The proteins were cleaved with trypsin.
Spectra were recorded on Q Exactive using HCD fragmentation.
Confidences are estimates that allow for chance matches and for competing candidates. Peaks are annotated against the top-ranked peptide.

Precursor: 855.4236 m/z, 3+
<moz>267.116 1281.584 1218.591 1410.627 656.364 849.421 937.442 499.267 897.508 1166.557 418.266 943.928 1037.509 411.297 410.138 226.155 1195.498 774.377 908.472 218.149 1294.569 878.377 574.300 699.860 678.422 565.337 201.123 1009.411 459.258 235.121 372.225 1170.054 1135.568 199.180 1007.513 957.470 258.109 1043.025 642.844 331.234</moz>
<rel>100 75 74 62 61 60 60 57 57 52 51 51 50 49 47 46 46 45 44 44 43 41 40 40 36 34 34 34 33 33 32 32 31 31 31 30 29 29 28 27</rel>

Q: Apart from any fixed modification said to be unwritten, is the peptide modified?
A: Negative.

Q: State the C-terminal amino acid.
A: K (lysine).

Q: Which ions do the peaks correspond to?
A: 201.12 = y2-NH3, 218.15 = y2, 226.16 = b2, 258.11 = internal-EQ, 331.23 = y3, 418.27 = y4, 565.34 = y5, 656.36 = b6, 678.42 = y6, 699.86 = b12^2, 849.42 = precursor-H2O^3, 908.47 = y8, 943.93 = b16^2, 1037.51 = y9, 1166.56 = y10, 1170.05 = y20^2, 1218.59 = y21^2, 1281.58 = y11, 1410.63 = y12

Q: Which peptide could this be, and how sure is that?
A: KPSETLKEQLEDEEDDLFSLAK [near certain]

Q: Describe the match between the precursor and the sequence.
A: By calculation the m/z is 855.4253, which means an error of -2.0 ppm.